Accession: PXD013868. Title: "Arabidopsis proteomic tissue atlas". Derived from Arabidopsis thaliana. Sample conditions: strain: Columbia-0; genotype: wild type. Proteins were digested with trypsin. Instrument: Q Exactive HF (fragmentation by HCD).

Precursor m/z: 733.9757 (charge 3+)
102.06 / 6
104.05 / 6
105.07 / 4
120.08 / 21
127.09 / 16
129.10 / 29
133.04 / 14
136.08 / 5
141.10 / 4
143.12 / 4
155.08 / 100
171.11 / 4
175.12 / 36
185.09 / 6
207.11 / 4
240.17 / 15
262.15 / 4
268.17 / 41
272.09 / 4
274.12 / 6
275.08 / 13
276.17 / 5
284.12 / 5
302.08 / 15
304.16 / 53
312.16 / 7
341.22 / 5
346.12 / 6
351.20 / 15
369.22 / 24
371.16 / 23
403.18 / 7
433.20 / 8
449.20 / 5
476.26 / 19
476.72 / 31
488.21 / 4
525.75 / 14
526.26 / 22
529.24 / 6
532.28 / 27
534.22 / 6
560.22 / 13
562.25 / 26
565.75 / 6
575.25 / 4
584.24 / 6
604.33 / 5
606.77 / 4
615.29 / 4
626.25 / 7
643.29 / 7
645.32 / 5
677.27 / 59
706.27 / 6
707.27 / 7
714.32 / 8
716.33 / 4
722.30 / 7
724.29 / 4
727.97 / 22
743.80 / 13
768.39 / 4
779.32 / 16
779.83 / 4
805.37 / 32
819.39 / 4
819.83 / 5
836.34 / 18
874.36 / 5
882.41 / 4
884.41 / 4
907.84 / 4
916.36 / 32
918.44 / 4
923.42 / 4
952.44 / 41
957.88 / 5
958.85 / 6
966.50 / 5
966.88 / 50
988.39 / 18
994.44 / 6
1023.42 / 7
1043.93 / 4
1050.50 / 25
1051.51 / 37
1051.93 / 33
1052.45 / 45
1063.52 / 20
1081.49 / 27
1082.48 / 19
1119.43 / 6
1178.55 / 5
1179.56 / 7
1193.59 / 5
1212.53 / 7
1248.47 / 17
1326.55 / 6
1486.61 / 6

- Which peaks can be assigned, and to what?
  - y1, 175.12
- y2, 304.16
- y3, 433.20
- y4, 562.25
- y5, 677.27
- y6, 805.37
- y6^2+, 403.18
- y7, 952.44
- y7^2+, 476.72
- y8, 1081.49
- y9, 1212.53
- y9^2+, 606.77
- y10, 1326.55
- y11, 1486.61
- y11^2+, 743.80
- y12^2+, 779.32
- y13^2+, 836.34
- y14^2+, 916.36
- y15^2+, 966.88
- y16^2+, 1023.42
- y17^2+, 1051.93
- b2, 155.08
- b3, 268.17
- b4, 369.22
- b5, 529.24
- b6, 643.29
- b7, 714.32
- b8, 874.36
- b9, 988.39
- b10, 1119.43
- b11, 1248.47
- b14^2+, 819.83
- y14-NH3^2+, 907.84
- y15-H2O^2+, 957.88
- b4-H2O, 351.20
- b6-NH3, 626.25
- a2, 127.09
- a3, 240.17
- a4, 341.22
- prec-H2O^3+, 727.97
- internal GL-CO, 143.12
- internal GL, 171.11
- internal C(+57.02)N, 275.08
- internal FK, 276.17
- internal C(+57.02)NA, 346.12
- E immonium, 102.06
- M immonium, 104.05
- F immonium, 120.08
- C(cam) immonium, 133.04

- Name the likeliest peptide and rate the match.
  PGLTC(+57.02)NAC(+57.02)NMEFKDEEER
P(correct): 99%
Runners-up: none

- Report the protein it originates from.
  Cytoplasmic 60S subunit biogenesis factor REI1 homolog 1 (REIL1, Q8H1G5), residues 2 to 19.

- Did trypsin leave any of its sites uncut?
  Missed sites: 1, after K13.